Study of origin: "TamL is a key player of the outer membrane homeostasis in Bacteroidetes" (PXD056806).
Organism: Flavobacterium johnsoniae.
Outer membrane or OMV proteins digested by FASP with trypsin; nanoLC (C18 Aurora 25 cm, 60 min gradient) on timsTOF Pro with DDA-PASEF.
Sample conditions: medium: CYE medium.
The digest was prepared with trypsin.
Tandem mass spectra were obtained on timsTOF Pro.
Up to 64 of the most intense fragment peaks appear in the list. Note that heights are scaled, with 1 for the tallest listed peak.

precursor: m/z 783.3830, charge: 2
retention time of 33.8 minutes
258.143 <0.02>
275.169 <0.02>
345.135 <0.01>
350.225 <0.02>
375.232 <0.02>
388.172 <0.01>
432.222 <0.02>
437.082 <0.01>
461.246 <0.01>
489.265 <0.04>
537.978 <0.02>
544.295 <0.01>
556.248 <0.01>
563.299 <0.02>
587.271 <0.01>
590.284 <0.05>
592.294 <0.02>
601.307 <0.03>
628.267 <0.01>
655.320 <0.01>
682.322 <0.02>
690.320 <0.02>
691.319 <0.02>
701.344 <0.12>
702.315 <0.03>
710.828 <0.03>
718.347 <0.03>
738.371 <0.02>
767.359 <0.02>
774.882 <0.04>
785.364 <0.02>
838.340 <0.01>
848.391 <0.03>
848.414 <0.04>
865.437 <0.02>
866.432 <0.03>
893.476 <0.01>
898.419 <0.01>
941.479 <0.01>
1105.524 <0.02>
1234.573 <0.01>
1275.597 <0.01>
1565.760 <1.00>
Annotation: y2+ at 275.169, y4+ at 489.265, y6+ at 701.344, y7+ at 848.414, y9+ at 1105.524, b4+ at 461.246, b5+ at 590.284, b6+ at 718.347, b7+ at 865.437, y2-NH3+ at 258.143, y5-NH3+ at 587.271, y10-H2O+ at 1234.573, y11-NH3++ at 682.322, b7-NH3+ at 848.391, precursor-NH3++ at 774.882, precursor+ at 1565.760
Best candidate: GKQFEQFPDDVQK
Confidence: 99%
Could also be: nothing close
Modified residues: none; Molecular formula: C70H104N18O23; Monoisotopic mass: 1564.7522 Da; Error: -0.5 ppm; Share of listed intensity explained: 77%; Bond coverage: 6 of 12; Order taken from the database: G1-F4, P8-D9, D10-V11, Q12-K13